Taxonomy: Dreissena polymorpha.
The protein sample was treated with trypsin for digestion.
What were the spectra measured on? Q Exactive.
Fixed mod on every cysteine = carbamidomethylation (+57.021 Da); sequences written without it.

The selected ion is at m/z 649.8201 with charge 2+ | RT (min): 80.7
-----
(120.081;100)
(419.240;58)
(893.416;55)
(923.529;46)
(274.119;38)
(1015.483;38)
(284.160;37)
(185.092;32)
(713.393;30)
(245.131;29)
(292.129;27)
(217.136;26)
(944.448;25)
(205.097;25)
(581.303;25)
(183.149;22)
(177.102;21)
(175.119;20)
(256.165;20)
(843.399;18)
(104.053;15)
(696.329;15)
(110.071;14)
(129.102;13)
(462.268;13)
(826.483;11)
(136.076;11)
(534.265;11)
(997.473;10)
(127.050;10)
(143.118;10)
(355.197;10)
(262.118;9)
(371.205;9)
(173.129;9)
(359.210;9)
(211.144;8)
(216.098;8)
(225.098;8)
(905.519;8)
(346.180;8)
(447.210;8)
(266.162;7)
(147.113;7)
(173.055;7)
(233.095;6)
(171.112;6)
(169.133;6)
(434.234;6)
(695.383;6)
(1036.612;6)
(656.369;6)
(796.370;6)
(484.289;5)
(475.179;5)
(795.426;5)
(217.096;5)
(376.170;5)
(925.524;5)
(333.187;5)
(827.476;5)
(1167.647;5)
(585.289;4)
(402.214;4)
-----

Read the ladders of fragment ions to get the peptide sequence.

With a charge of 2+, the precursor at m/z 649.8201 amounts to 1297.626 Da as a neutral molecule.

The y series is read from the C-terminus and starts from water plus a proton (19.018):
y1 175.119: +156.101 = R
y3 333.187: +158.068 = a gap that may be A + S, or G + T (this step gives no order)
y4 434.234: +101.047 = T
y5 581.303: +147.069 = F
y6 696.329: +115.026 = D
y7 843.399: +147.070 = F
y8 944.448: +101.049 = T
y9 1015.483: +71.035 = A
Last y ion to MH+: 283.15 = a gap that may be P + W (this step gives no order)

b ladder (N-terminus first), start = proton (1.007):
b2 185.092: +184.085 = a gap that may be P + S (this step gives no order)
b3 284.160: +99.068 = V
b4 355.197: +71.037 = A

The steps fix [184.085]VATFDFT[158.068]R, where a mass stands for residues that they leave open.

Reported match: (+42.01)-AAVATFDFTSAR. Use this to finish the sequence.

- (+42.01)-AA: calculated 184.085, observed 184.085
- SA: calculated 158.069, observed 158.068
The whole peptide comes to 1297.630 Da, against 1297.626 measured.

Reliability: 0.99
Matched peaks: 120.081 (immonium F); 175.119 (y1); 185.092 (b2); 256.165 (a3); 284.160 (b3); 333.187 (y3); 355.197 (b4); 434.234 (y4); 581.303 (y5); 696.329 (y6); 843.399 (y7); 944.448 (y8); 997.473 (y9-H2O); 1015.483 (y9)